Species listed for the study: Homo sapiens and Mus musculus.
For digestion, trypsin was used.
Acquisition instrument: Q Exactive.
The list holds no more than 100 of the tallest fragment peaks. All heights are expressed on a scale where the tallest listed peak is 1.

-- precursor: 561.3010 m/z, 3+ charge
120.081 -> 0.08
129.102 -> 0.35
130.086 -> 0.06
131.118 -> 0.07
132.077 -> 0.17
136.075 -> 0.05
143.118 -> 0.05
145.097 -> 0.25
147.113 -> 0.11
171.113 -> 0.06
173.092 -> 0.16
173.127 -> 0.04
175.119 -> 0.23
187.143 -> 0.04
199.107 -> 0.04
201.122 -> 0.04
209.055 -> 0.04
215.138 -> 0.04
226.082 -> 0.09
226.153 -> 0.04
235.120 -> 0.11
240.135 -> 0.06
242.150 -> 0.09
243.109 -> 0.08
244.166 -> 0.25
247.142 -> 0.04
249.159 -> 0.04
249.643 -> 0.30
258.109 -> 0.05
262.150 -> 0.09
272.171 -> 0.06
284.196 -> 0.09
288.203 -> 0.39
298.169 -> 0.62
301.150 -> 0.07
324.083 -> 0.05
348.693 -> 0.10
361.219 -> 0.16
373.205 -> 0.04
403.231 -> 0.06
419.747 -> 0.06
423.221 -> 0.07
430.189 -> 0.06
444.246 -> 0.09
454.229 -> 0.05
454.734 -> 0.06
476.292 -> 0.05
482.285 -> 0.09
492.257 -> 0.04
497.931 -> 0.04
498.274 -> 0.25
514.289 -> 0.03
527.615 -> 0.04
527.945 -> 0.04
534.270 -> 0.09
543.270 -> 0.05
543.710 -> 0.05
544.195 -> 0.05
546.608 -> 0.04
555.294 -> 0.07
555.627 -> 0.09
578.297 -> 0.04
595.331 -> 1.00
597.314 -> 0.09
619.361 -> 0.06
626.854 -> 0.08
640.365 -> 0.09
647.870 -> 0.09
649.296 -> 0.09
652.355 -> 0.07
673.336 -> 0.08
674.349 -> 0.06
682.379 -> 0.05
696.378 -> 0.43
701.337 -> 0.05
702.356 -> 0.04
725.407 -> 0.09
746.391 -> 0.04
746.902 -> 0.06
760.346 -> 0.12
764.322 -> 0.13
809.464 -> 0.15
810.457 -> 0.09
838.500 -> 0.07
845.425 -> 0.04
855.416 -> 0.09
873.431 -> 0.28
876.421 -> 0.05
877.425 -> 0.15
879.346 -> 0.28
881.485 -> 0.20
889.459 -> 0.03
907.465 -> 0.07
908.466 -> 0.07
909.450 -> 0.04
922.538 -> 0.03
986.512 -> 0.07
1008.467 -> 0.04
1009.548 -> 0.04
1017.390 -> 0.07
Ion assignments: 145.097: a2, 171.113: internal-TP-CO, 173.092: b2, 173.127: internal-SL-CO, 175.119: y1, 187.143: internal-IT-CO, 199.107: internal-TP, 201.122: internal-SL, 215.138: internal-IT, 235.120: internal-PH, 249.643: y4++, 258.109: internal-QE, 262.150: y2, 298.169: y5++, 301.150: b3, 348.693: y6++, 361.219: y3, 430.189: b4, 444.246: internal-KDSL, 498.274: y4, 527.615: y14+++, 527.945: y14+++ iso1, 555.294: precursor-H2O+++, 555.627: precursor-NH3+++, 595.331: y5, 626.854: y11++, 696.378: y6, 702.356: b13-NH3++, 760.346: b7, 809.464: y7, 855.416: b8-H2O, 873.431: b8, 922.538: y8, 986.512: b9
Call: TAQEKDSLITPHVSR
Confidence: near certain, 99%
Precursor mass error: +1.0 ppm | Cleavages seen: 12 of 14 | Observed mass: 1680.881 Da | Stretches of unproven order: K5-S7